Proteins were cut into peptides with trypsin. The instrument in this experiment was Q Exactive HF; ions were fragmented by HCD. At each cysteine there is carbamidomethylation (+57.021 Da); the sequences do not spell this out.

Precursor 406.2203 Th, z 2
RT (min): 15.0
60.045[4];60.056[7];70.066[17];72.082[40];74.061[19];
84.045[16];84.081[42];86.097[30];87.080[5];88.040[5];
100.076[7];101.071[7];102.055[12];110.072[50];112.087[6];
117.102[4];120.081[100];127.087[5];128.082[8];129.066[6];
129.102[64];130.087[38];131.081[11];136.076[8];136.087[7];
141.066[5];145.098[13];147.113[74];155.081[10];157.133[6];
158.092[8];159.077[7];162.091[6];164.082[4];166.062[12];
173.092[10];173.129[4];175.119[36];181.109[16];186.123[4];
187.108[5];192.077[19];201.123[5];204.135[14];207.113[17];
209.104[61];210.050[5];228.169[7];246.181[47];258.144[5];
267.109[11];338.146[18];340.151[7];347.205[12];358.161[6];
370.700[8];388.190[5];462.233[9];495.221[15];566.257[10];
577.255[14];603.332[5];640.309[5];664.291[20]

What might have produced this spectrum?
AHELDVK (highly likely)

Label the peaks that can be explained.
ion	m/z
y(1)+ +K	147.113
y(2)+ +V	246.181
y(5)+ +ELD	603.332
y(6)++ +H	370.700
b(2)+ +AH	209.104
b(3)+ +E	338.146
b(5)+ +LD	566.257
y(1)-H2O+	129.102
y(1)-NH3+	130.087
y(2)-H2O+	228.169
a(2)+	181.109
int. ELD-H2O	340.151
int. ELD	358.161
int. HELD	495.221
Imm-V	72.082
Imm-E-H2O	84.045
Imm-K-NH3	84.081
Imm-L/I	86.097
Imm-D	88.040
Imm-E	102.055
Imm-H	110.072

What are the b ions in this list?
b2, b3 and b5.

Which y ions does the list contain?
y1, y2, y5 and y6.

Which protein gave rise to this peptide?
NOT2/NOT3/NOT5 C-terminal domain-containing protein (ntl-2, Q10923, Caenorhabditis elegans), residues 239 to 245.